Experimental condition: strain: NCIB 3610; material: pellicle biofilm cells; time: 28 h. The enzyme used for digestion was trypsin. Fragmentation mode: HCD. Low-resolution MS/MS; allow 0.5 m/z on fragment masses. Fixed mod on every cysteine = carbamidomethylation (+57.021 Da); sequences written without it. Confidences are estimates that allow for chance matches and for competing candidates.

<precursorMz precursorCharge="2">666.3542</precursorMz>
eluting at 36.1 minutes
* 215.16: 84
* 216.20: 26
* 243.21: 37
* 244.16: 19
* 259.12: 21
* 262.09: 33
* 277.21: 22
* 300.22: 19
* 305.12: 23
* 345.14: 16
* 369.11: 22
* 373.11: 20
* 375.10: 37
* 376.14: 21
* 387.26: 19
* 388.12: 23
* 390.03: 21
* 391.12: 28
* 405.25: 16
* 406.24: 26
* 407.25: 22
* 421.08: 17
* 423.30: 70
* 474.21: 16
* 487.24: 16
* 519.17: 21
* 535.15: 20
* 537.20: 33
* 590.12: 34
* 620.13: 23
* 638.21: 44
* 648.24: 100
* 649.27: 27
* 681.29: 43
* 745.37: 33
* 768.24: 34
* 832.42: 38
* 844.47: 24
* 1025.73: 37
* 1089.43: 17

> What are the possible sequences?
IEGSLSPLNVM(+15.99)R
Reliability: secure

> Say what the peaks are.
215.16: a2+
243.21: b2+
300.22: b3+
305.12: y2-NH3+
369.11: b4-H2O+
373.11: y6++
387.26: b4+
421.08: y3+
535.15: y4+
648.24: y5+
649.27: y5+ isotope
745.37: y6+
832.42: y7+
1089.43: y10+

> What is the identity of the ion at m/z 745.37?
The ion y6+ gives the peak at m/z 745.37; it corresponds to the last 6 residues (PLNVMR), charge 1+.